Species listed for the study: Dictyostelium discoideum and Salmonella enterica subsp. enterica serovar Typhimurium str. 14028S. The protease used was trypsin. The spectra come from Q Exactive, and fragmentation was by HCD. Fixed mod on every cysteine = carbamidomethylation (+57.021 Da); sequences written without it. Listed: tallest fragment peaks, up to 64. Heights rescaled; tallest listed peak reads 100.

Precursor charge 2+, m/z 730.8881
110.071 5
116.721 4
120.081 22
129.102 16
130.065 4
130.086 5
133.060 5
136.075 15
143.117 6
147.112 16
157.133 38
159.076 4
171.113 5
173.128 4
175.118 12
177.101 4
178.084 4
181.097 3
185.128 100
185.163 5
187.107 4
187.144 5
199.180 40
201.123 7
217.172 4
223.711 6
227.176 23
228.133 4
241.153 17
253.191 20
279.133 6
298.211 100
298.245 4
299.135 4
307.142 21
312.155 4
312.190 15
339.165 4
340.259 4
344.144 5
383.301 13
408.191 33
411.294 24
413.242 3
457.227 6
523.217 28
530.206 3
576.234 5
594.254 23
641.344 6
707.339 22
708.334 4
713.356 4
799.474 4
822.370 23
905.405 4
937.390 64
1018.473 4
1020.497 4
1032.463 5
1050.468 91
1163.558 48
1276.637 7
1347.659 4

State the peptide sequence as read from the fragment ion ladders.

The neutral mass of the precursor (m/z 730.8881, 2+) is 1459.762 Da.

Here is the y series, read from the C-terminus and starting from water plus a proton (19.018):
y1 147.112: +128.094 = K
y2 307.142: +160.030 = C(+57.02)
y3 408.191: +101.049 = T
y4 523.217: +115.026 = D
y5 594.254: +71.037 = A
y6 707.339: +113.085 = L/I
y7 822.370: +115.031 = D
y8 937.390: +115.020 = D
y9 1050.468: +113.078 = L/I
y10 1163.558: +113.090 = L/I
y11 1276.637: +113.079 = L/I
MH+ - last y ion: 184.13 = a gap (could be A + L/I, in either order)

Take a proton (1.007) as the start and read the b series from the N-terminus:
b2 185.128: +184.121 = a gap (could be A + L/I, in either order)
b3 298.211: +113.083 = L/I
b4 411.294: +113.083 = L/I

Result: <gap 184.121>LLLDDLADTCK, incomplete where a mass is shown. L is written for L/I.

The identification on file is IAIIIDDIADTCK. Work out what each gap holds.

Gap 184.121 -> IA (184.121)
Its calculated mass is 1459.759 Da, and the precursor gives 1459.762.

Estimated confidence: secure
Fragment annotation: y1 147.11, y2 307.14, y3 408.19, y4 523.22, y5 594.25, y6 707.34, y7 822.37, y8 937.39, y9 1050.47, y10 1163.56, y11 1276.64, b2 185.13, b3 298.21, b4 411.29, y1-18 129.10, y1-17 130.09, y9-18 1032.46, a2 157.13, a4 383.30, II-28 internal 199.18, II internal 227.18, III internal 340.26, IDD internal 344.14, IIDD internal 457.23